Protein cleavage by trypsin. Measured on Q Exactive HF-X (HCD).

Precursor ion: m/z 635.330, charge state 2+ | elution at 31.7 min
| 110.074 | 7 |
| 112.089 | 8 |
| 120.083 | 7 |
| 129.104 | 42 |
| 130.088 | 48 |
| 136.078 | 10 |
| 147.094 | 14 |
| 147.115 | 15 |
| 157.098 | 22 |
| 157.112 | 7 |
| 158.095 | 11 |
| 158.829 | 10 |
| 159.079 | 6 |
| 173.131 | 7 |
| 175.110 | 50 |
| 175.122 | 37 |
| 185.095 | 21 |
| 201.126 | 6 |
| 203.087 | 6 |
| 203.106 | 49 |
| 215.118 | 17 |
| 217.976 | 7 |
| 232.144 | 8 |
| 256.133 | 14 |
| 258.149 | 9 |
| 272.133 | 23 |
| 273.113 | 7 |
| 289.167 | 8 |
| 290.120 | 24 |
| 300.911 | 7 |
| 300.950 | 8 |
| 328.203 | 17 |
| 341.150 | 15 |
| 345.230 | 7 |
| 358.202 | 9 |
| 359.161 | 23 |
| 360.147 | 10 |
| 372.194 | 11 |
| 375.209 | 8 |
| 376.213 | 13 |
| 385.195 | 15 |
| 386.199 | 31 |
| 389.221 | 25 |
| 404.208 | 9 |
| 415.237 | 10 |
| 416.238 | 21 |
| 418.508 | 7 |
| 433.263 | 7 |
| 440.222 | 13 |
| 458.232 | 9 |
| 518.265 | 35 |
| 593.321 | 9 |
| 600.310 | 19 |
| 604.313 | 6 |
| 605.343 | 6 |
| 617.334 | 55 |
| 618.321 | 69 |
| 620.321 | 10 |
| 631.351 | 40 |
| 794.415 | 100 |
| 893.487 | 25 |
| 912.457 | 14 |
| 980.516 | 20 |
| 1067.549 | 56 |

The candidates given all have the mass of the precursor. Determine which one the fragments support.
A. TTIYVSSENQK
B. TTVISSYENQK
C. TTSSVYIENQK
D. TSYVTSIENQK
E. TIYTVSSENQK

Result: C, TTSSVYIENQK.

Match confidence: near certain, 99%
Peak annotations:
mz,ion
147.115,y(1)
389.221,y(3)
518.265,y(4)
631.351,y(5)
794.415,y(6)
893.487,y(7)
980.516,y(8)
1067.549,y(9)
203.106,b(2)
129.104,y(1)-H2O
130.088,y(1)-NH3
258.149,y(2)-NH3
372.194,y(3)-NH3
185.095,b(2)-H2O
359.161,b(4)-H2O
458.232,b(5)-H2O
175.110,a(2)
136.078,Imm-Y